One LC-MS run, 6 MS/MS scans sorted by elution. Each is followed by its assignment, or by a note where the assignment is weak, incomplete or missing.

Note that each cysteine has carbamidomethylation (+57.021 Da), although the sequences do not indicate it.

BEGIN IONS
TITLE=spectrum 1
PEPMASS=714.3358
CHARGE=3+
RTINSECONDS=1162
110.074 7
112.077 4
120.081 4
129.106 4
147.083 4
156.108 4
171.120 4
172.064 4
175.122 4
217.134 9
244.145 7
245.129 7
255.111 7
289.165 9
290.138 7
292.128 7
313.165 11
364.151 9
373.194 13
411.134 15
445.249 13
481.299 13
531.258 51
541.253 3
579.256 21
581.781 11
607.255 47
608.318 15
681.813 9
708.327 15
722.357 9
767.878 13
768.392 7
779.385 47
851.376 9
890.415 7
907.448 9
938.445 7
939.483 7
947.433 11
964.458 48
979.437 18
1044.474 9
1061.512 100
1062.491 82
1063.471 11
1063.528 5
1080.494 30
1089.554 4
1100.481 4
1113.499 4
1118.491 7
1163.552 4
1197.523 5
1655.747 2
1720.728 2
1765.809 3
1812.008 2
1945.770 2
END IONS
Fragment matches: y1 +R at 175.122 | y2 +N at 289.165 | y4 +GV at 445.249 | y5 +Y at 608.318 | y6 +N at 722.357 | y7 +G at 779.385 | y8 +Q at 907.448 | y9 +G at 964.458 | y10 +P at 1061.512 | y10++ at 531.258 | y11++ +T at 581.781 | y14++ +PFQ at 767.878 | b2 +SR at 244.145 | b3 +S(ph) at 411.134 | b5 +PV at 607.255 | b7 +PF at 851.376 | b8 +Q at 979.437 | b9 +T at 1080.494 | b12++ +PGQ at 681.813 | y8-NH3 at 890.415 | y9-NH3 at 947.433 | y10-NH3 at 1044.474 | b3-H3PO4 at 313.165 | b9-H2O at 1062.491 | b9-NH3 at 1063.471 | p-H2O+++ at 708.327 | int. PF-CO at 217.134 | int. PF at 245.129 | imm F at 120.081
Candidates:
  SRS(ph)PVPFQTPGQGNYGVNR (confidence 95%)
  S(ph)RSPVPFQTPGQGNYGVNR (confidence 5%)
Localization is not certain.
Intensity explained: 78%
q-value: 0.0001
Precursor neutral mass: 2139.986 Da

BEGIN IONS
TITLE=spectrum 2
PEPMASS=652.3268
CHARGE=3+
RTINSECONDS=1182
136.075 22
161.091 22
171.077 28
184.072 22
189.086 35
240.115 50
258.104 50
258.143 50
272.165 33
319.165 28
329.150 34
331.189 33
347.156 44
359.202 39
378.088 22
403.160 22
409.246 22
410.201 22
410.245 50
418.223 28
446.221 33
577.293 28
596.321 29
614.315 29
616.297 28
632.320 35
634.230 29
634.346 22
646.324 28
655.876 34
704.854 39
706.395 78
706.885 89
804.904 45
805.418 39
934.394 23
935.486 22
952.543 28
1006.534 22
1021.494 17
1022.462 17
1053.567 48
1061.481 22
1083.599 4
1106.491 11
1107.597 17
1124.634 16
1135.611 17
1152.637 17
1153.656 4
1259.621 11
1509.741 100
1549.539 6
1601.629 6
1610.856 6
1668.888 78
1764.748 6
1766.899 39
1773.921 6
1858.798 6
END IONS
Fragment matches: y3 +PSR at 359.202 | y13++ at 704.854 | y14 +T at 1509.741 | y15++ +V at 804.904 | y17 +SA at 1766.899 | b2 +TS at 189.086 | b4 +SA at 347.156 | b5 +V at 446.221 | y6-H3PO4 at 596.321 | y9-H3PO4 at 952.543 | y11-H3PO4 at 1124.634 | y17-H3PO4 at 1668.888 | b2-H2O at 171.077 | b3-H2O at 258.104 | b4-H2O at 329.150 | b7-H2O at 616.297 | b15-NH3++ at 706.885 | a2 at 161.091 | p-H2O+++ at 646.324 | int. SAV at 258.143
Candidates:
  TSSAVTSVTASLRPAS(ph)PSR (confidence 55%)
  TSSAVTS(ph)VTASLRPASPSR (confidence 15%)
  TSSAVTSVTAS(ph)LRPASPSR (confidence 15%)
Localization is not certain.
Precursor neutral mass: 1953.959 Da

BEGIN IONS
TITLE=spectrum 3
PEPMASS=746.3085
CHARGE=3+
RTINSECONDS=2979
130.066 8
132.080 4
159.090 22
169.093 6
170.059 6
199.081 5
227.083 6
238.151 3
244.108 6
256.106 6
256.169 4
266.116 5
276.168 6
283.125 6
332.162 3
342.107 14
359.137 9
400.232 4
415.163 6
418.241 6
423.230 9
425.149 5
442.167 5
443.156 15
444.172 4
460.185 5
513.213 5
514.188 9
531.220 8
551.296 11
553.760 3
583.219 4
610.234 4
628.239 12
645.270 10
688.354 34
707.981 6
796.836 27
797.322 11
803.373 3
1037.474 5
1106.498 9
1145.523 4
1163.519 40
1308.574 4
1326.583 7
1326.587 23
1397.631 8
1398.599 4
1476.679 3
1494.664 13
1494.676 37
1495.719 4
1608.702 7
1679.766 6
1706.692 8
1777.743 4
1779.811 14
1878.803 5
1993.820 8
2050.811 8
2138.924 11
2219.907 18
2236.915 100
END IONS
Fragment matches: y2 +TR at 276.168 | y3 +F at 423.230 | y4 +Q at 551.296 | y5 +H at 688.354 | y6 +D at 803.373 | y8 +FS at 1037.474 | y13++ at 796.836 | y14 +N at 1706.692 | y15 +A at 1777.743 | y16 +T at 1878.803 | y17 +D at 1993.820 | y18 +G at 2050.811 | b2 +WG at 244.108 | b3 +D at 359.137 | b4 +T at 460.185 | b5 +A at 531.220 | b6 +N at 645.270 | y9-H3PO4 at 1106.498 | y9-H3PO4++ at 553.760 | y10-H3PO4 at 1163.519 | y11-H3PO4 at 1326.587 | y12-H3PO4 at 1397.631 | y13-H3PO4 at 1494.676 | y14-H3PO4 at 1608.702 | y15-H3PO4 at 1679.766 | b4-H2O at 442.167 | b5-H2O at 513.213 | b6-NH3 at 628.239 | p at 2236.915 | int. PAY at 332.162 | imm W at 159.090
Candidates:
  WGDTANPAYGS(ph)FSDHQFTR (confidence 90%)
  WGDTANPAYGSFS(ph)DHQFTR (confidence 10%)
Localization is not certain.
Intensity explained: 66%
Precursor neutral mass: 2235.904 Da

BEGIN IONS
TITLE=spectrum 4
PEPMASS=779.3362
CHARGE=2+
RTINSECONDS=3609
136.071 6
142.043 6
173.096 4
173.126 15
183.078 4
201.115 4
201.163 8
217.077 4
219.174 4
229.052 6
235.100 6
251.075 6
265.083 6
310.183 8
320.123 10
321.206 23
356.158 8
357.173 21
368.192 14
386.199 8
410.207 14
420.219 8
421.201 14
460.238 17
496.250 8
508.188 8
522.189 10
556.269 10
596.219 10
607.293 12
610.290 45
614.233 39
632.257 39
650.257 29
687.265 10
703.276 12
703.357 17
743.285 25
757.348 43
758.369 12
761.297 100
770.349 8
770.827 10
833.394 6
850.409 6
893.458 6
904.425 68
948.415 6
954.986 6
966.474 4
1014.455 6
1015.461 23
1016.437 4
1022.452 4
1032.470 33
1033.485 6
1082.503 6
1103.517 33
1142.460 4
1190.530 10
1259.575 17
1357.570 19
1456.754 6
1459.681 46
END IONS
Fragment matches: y5 at 610.290 | y6 +F at 757.348 | y7 +F at 904.425 | y8 +Q at 1032.470 | y9 +A at 1103.517 | y10 +S at 1190.530 | y11 +S(ph) at 1357.570 | y3-NH3 at 421.201 | y8-H2O at 1014.455 | y8-NH3 at 1015.461 | y11-H3PO4 at 1259.575 | b4-H3PO4 at 357.173 | b5-H2O at 508.188 | b6-H3PO4 at 556.269 | b8-H3PO4 at 850.409 | b10-H3PO4 at 1022.452 | a2 at 173.126 | p-NH3++ at 770.827 | int. FGD at 320.123
Candidates:
  SIS(ph)SAQFFGDQYK (confidence 70%)
  S(ph)ISSAQFFGDQYK (confidence 20%)
  SISS(ph)AQFFGDQYK (confidence 10%)
Localization is not certain.
Precursor neutral mass: 1556.658 Da

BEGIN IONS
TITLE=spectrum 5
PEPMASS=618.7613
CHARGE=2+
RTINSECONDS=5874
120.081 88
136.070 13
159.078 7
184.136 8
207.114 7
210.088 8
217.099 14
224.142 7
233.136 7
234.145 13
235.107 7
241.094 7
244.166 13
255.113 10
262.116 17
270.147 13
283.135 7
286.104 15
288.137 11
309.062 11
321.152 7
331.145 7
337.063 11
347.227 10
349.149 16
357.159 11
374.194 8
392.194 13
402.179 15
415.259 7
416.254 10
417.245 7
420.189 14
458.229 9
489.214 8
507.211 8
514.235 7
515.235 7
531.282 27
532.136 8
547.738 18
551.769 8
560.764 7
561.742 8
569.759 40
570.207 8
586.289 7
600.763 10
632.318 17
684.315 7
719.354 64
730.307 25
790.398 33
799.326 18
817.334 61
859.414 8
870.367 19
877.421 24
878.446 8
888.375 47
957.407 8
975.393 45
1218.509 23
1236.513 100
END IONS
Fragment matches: y2 +SK at 234.145 | y3 +L at 347.227 | y4 +S(ph) at 514.235 | y6 +TD at 730.307 | y7 +S at 817.334 | y8 +A at 888.375 | y9 +S at 975.393 | y10++ +F at 561.742 | b3 +GGF at 262.116 | b4 +S at 349.149 | b5 +A at 420.189 | b6 +S at 507.211 | y4-H3PO4 at 416.254 | y5-H3PO4 at 531.282 | y6-H3PO4 at 632.318 | y7-H3PO4 at 719.354 | y7-H2O at 799.326 | y8-H3PO4 at 790.398 | y8-H2O at 870.367 | y9-H3PO4 at 877.421 | y9-H2O at 957.407 | b4-H2O at 331.145 | b5-H2O at 402.179 | b6-H2O at 489.214 | a5 at 392.194 | p at 1236.513 | int. SA at 159.078 | int. FS-CO at 207.114 | int. FS-H2O at 217.099 | int. FS at 235.107 | imm F at 120.081
Candidates:
  GGFSASTDS(ph)LSK (confidence 95%)
Intensity explained: 68%
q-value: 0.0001
Precursor neutral mass: 1235.508 Da

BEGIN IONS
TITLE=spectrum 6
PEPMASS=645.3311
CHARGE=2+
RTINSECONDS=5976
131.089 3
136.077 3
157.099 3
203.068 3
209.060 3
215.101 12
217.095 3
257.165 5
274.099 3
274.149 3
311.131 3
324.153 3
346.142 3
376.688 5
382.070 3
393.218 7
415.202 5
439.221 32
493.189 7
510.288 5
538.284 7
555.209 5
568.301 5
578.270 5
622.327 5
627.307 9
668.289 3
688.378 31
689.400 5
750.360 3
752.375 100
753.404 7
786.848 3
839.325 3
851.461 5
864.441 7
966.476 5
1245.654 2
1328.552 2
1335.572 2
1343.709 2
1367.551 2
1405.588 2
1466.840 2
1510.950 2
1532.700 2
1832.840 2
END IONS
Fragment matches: y4 at 568.301 | y6 +PS at 752.375 | y6++ at 376.688 | y7 +V at 851.461 | y8 +D at 966.476 | b4 at 439.221 | b5 +V at 538.284 | y2-NH3 at 257.165 | y6-CH4SO at 688.378 | int. VD at 215.101 | int. PSFM(ox)V at 578.270
Candidates:
  (pyro)-QIVDVPSFM(ox)VR (confidence 90%)
Intensity explained: 61%
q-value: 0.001
Precursor neutral mass: 1288.648 Da

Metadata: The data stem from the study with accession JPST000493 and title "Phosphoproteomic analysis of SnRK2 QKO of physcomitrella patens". The digest was prepared with trypsin. Spectrometer: TripleTOF 5600.